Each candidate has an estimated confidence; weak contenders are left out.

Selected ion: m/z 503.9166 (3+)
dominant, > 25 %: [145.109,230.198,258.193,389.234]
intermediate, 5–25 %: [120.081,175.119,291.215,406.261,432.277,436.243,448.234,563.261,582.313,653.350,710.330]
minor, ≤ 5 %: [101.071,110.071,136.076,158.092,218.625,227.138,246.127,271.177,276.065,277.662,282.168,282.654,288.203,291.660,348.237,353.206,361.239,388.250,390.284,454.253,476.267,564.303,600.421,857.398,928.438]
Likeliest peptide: [iTRAQ4plex]-HATQAFFDC[Carbamidomethyl]LR
How sure: secure
Backbone bonds with an ion: 10 of 10
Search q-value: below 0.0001
Measured neutral mass: 1508.728 Da
Labelled peaks: 101.071 Imm-Q | 110.071 Imm-H | 120.081 Imm-F | 145.109 cleaved tag | 158.092 y_1-NH3 | 175.119 y_1 | 218.625 b_3-H2O++ | 271.177 y_2-NH3 | 282.168 b_1 | 282.654 b_4-H2O++ | 288.203 y_2 | 291.660 b_4++ | 353.206 b_2 | 436.243 b_3-H2O | 448.234 y_3 | 454.253 b_3 | 563.261 y_4 | 564.303 b_4-H2O | 582.313 b_4 | 653.350 b_5 | 710.330 y_5 | 857.398 y_6 | 928.438 y_7

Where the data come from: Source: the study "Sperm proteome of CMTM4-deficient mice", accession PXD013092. Organism: Mus musculus. Recorded for this sample: material: sperm; itraq mix: Cmtm4 knockout and wild type. Digestion enzyme: trypsin. Acquired on Q Exactive.